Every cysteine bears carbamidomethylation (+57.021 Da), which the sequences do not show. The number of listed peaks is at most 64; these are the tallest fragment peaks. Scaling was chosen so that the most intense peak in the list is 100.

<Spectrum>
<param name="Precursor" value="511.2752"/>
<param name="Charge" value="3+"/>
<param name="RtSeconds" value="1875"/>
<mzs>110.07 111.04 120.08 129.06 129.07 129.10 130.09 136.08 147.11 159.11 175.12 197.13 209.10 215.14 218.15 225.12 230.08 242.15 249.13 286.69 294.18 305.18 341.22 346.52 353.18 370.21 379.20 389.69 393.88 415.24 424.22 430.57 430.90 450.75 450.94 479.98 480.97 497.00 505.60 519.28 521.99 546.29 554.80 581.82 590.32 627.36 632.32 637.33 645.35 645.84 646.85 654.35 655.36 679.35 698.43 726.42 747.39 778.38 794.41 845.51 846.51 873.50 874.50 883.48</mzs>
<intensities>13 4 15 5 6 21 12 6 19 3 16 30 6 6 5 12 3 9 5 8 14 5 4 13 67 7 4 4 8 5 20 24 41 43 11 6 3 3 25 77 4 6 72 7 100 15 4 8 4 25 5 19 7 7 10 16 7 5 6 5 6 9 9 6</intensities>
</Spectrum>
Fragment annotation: 110.07 -> H immonium; 175.12 -> y1; 197.13 -> a2; 209.10 -> internal AH; 225.12 -> b2; 242.15 -> internal LQ; 286.69 -> y4++; 353.18 -> b3; 393.88 -> y10+++; 415.24 -> y6++; 424.22 -> b4; 450.75 -> y7++; 505.60 -> parent-NH3+++; 519.28 -> y8++; 546.29 -> y9-NH3++; 554.80 -> y9++; 590.32 -> y10++; 645.84 -> y11-NH3++; 654.35 -> y11++; 679.35 -> b12++; 883.48 -> y7-NH3
Candidates, best first:
1. [Gln->pyro-Glu]-QLQAAHAQEQIRR (confident, 99%)
Modified residues: cyclisation to pyroglutamate on the N-terminus | Elemental formula: C64H106N24O20 | Mass error: +1.5 ppm | Explained intensity: 61% | Bonds covered: 8 of 12 | Order taken from the database: Q1-L2, Q8-E9, Q10-R12

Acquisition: Biological source: Homo sapiens. Note that fragmentation was by HCD.